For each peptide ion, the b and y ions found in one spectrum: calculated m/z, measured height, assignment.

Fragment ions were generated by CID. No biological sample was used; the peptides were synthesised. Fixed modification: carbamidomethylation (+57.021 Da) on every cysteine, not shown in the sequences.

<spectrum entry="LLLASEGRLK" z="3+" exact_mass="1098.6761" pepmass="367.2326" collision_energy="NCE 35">
<MZ>227.1754 340.2595 345.2007 380.7192 437.2613 493.8033</MZ>
<h>15 1 2 6 100 10</h>
<annotation>"b2" "b3" "y6 2+" "y7 2+" "y8 2+" "y9 2+"</annotation>
</spectrum>

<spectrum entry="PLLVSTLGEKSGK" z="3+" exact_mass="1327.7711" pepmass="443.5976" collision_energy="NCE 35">
<MZ>147.1128 211.1441 291.1663 303.1663 324.2282 359.7083 410.2322 419.2613 423.2966 453.7482 503.2824 510.3286 519.8134 548.3038 559.8244 591.8401 605.3253 611.3763 616.3665 718.4094 819.4570 906.4891</MZ>
<h>2 13 2 4 5 7 3 4 7 10 16 1 1 4 100 2 19 3 30 3 1 4</h>
<annotation>"y1" "b2" "y3" "y6 2+" "b3" "y7 2+" "y8 2+" "y4" "b4" "y9 2+" "y10 2+" "b5" "b10 2+" "y5" "y11 2+" "b12 2+" "y6" "b6" "y12 2+" "y7" "y8" "y9"</annotation>
</spectrum>

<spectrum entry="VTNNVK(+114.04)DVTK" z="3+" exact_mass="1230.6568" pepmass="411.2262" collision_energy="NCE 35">
<MZ>147.1128 201.1234 248.1605 315.1663 347.2289 352.7005 385.7114 402.2347 429.2092 443.2249 459.2562 462.2558 492.7591 516.2776 528.2776 543.2829 566.8015 704.3937 803.4622 885.4424 917.5051</MZ>
<h>5 14 10 1 10 34 5 10 24 6 9 34 1 100 15 7 86 22 2 1 2</h>
<annotation>"y1" "b2" "y2" "b3" "y3" "y5 2+" "b6 2+" "y6 2+" "b4" "b7 2+" "y7 2+" "y4" "b8 2+" "y8 2+" "b5" "b9 2+" "y9 2+" "y5" "y6" "b7" "y7"</annotation>
</spectrum>

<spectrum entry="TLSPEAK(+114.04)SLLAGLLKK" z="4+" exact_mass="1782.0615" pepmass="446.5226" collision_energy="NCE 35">
<MZ>186.8040 215.1390 371.7629 388.2918 395.5957 419.2747 428.3049 471.8210 494.6399 523.6505 558.3973 561.3452 629.4344</MZ>
<h>10 6 2 1 1 6 5 4 11 100 1 2 2</h>
<annotation>"y5 3+" "b2" "y7 2+" "y3" "y10 3+" "y11 3+" "y8 2+" "y9 2+" "y13 3+" "y14 3+" "y5" "y15 3+" "y6"</annotation>
</spectrum>

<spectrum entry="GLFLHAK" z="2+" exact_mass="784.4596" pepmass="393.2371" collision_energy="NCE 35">
<MZ>147.1128 171.1128 218.1499 284.6657 308.1843 318.1812 320.1843 355.2088 364.7263 431.2653 468.2929 568.3242 615.3613 639.3613</MZ>
<h>6 19 8 1 48 12 2 15 12 3 34 8 100 9</h>
<annotation>"y1" "b2" "y2" "b5 2+" "y5 2+" "b3" "b6 2+" "y3" "y6 2+" "b4" "y4" "b5" "y5" "b6"</annotation>
</spectrum>